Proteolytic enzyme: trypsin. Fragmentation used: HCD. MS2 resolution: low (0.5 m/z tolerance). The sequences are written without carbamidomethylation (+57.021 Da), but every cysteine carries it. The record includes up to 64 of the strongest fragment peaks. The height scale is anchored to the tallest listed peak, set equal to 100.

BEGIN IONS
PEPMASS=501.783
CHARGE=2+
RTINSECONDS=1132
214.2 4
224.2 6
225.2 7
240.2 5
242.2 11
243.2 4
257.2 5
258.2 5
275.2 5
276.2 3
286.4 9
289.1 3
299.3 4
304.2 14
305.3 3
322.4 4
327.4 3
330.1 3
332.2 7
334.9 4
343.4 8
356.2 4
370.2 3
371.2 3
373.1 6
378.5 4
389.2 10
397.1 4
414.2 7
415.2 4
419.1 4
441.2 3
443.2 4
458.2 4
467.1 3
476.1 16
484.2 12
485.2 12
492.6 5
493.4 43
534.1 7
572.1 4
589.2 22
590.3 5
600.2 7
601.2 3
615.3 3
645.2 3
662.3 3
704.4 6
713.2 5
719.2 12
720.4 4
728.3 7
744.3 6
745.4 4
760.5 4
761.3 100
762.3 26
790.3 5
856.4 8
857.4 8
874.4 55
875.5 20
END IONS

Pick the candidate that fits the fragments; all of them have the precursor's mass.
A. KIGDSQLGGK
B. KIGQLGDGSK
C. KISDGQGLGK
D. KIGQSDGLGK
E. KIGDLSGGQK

E

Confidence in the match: 0.99
Peak identities:
214.2  a2
224.2  b2-H2O
225.2  b2-NH3
242.2  b2
275.2  y2
332.2  y3
371.2  y4-H2O
389.2  y4
397.1  b4-NH3
414.2  b4
458.2  y5-H2O
476.1  y5
589.2  y6
590.3  y6 isotope
704.4  y7
728.3  b8
761.3  y8
762.3  y8 isotope
856.4  b9
874.4  y9
875.5  y9 isotope